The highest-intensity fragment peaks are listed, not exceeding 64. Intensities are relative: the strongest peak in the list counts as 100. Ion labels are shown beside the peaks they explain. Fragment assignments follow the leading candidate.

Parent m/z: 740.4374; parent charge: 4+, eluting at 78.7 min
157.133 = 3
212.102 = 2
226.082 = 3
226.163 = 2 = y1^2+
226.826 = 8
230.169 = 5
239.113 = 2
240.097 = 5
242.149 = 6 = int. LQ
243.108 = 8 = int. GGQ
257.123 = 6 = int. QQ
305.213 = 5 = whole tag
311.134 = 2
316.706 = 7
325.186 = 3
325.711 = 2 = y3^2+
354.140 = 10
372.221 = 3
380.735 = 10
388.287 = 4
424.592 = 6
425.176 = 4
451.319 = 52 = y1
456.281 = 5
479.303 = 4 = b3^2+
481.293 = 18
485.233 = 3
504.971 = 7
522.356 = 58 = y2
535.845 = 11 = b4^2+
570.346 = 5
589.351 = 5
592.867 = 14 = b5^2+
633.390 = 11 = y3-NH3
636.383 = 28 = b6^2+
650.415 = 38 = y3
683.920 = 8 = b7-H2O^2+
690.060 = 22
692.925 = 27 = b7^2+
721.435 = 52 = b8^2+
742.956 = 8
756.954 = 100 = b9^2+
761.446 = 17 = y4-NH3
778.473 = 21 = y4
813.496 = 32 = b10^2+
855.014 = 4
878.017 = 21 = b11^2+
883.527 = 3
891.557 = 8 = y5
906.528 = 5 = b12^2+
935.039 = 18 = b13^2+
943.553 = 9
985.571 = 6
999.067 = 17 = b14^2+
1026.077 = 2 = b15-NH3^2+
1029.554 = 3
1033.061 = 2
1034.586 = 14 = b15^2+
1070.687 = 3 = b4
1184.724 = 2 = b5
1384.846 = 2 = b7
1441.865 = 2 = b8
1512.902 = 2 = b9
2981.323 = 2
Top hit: (+304.21)-K(+304.21)GYINSLGALT(+27.99)GGQALQQAK(+304.21), 0.90
Modified residues: a TMTpro tag on the N-terminus, a TMTpro tag on K1, formylation on T11 and a TMTpro tag on K20
Chemical formula: C113[13C]21H223N29[15N]6O38
Precursor error: +2.9 ppm
Explained intensity: 77%
Backbone bonds with an ion: 17 of 19
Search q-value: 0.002
Order not fixed by the main ion series: K1-Y3

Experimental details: enzyme=trypsin. Mass spectrometer used: Orbitrap Fusion Lumos.